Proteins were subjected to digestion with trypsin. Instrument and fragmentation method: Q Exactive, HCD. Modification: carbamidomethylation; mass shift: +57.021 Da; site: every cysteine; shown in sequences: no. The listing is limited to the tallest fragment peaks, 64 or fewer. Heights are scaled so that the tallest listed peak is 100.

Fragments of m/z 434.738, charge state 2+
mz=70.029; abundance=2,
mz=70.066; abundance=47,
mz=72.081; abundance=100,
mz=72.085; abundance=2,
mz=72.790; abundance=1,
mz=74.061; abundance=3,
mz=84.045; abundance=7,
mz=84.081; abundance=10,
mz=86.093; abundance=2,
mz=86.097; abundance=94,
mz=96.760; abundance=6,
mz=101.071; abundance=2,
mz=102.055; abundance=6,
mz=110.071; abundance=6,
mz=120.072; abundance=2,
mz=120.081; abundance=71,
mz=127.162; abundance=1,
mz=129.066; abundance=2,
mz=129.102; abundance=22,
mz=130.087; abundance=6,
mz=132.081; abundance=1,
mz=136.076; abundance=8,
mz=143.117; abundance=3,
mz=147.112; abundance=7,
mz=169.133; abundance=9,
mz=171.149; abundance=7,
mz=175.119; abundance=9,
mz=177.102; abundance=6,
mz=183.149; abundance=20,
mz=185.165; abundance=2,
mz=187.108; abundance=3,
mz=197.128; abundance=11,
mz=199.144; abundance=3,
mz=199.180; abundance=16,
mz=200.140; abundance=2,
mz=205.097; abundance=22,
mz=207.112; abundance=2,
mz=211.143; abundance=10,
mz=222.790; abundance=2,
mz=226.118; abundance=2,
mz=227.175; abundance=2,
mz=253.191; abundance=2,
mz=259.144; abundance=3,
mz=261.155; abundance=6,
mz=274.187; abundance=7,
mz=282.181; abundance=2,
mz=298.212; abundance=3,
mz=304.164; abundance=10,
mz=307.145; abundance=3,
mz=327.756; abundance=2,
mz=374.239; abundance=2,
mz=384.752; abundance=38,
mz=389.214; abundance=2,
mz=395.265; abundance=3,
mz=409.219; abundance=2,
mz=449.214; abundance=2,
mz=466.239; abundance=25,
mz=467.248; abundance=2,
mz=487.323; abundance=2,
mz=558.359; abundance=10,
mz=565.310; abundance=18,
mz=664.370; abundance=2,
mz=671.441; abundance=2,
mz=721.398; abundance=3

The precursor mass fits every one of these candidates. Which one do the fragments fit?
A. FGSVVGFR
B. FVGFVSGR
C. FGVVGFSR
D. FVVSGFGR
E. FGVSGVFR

C, sequence FGVVGFSR.

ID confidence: secure, 99%
Fragment matches: y1 (175.12) | y3 (409.22) | y4 (466.24) | y5 (565.31) | y6 (664.37) | y7 (721.40) | b2 (205.10) | b3 (304.16) | y4-NH3 (449.21) | a2 (177.10) | V immonium (72.08) | F immonium (120.08)
Probably mixed in: VPLAILNK, charge 2, m/z 434.29; its peaks: y1 (147.11) | b2 (197.13) | y2 (261.16) | y3 (374.24) | y4 (487.32) | y5 (558.36) | y6 (671.44)